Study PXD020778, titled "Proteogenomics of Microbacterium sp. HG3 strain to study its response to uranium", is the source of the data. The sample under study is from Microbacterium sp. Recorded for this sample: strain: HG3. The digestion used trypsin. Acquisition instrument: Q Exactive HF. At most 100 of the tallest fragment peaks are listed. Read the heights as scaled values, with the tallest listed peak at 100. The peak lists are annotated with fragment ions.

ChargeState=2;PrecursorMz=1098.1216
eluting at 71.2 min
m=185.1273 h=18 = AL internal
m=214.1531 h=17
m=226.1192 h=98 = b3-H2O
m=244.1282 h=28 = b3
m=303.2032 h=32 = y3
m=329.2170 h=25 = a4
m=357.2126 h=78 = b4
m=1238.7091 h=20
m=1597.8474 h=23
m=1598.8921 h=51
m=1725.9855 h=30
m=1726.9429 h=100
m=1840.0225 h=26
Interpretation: ATALLGAGANLQRPLWASTGVK [tentative, 60%]